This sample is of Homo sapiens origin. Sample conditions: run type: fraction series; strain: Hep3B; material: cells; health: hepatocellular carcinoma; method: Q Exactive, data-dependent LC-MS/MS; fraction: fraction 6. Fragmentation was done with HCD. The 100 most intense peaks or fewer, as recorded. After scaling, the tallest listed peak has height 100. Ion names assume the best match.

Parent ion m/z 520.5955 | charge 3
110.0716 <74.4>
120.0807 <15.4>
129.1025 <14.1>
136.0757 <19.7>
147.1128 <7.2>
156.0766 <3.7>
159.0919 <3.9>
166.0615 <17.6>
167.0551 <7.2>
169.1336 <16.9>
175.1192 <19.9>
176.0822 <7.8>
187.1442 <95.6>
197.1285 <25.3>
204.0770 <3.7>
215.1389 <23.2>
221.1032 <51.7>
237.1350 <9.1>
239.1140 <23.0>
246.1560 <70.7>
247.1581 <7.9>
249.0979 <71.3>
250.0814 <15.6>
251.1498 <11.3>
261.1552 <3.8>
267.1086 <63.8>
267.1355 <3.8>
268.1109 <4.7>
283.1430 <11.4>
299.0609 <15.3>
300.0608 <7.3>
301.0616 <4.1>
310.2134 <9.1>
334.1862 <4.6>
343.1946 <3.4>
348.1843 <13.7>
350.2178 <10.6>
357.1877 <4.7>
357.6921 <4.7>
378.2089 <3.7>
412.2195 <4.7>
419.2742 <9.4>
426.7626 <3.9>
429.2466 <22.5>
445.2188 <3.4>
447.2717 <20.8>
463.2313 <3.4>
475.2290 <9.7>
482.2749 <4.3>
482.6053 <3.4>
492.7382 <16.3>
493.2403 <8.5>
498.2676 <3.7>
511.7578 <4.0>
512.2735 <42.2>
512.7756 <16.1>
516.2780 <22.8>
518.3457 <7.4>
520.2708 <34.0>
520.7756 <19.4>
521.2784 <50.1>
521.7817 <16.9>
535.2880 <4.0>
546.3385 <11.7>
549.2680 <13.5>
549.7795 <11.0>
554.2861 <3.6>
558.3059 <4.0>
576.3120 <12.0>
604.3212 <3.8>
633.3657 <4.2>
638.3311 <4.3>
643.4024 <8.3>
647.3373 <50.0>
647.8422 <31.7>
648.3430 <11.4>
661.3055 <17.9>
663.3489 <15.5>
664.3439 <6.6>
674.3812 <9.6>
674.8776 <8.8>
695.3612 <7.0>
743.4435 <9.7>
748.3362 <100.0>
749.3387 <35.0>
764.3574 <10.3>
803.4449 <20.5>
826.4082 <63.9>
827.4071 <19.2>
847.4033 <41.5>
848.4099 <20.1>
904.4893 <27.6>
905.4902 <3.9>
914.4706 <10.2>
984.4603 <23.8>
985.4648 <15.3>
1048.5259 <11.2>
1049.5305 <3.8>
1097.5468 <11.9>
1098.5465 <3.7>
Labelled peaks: 175.1192 is y1, 246.1560 is y2, 475.2290 is y4, 661.3055 is y5, 748.3362 is y6, 847.4033 is y7, 984.4603 is y8, 492.7382 is y8^2+, 1097.5468 is y9, 549.2680 is y9^2+, 647.3373 is y11^2+, 267.1086 is b2, 463.2313 is b4, 576.3120 is b5, 357.1877 is b6^2+, 638.3311 is y11-H2O^2+, 249.0979 is b2-H2O, 445.2188 is b4-H2O, 558.3059 is b5-H2O, 695.3612 is b6-H2O, 348.1843 is b6-H2O^2+, 239.1140 is a2, 169.1336 is internal-PV-CO, 197.1285 is internal-PV, 237.1350 is internal-HV, 251.1498 is internal-LH, 310.2134 is internal-PVL, 334.1862 is internal-HPV, 350.2178 is internal-VLH, 447.2717 is internal-HPVL, 546.3385 is internal-PVLHV, 110.0716 is imm H, 159.0919 is imm W, 247.1581 is y2 13C, 268.1109 is b2 13C, 493.2403 is y8^2+ 13C, 647.8422 is y11^2+ 13C, 648.3430 is y11^2+ 13C2, 749.3387 is y6 13C, 848.4099 is y7 13C, 985.4648 is y8 13C, 1098.5465 is y9 13C
Best candidate: EHPVLHVSWNDAR (confident, 99%)
Formula: C69H102N22O20; Matched intensity: 52%; Backbone bonds with an ion: 9 of 12; From protein: Inactive C-alpha-formylglycine-generating enzyme 2 (SUMF2, Q8NBJ7); Residues: 141-153; Observed mass: 1558.765 Da
Probable co-eluting peptide: TIYFSPANK, charge 2, m/z 520.77; its peaks: 147.1128 is y1, 215.1389 is b2, 261.1552 is y2, 429.2466 is y4, 516.2780 is y5, 663.3489 is y6, 826.4082 is y7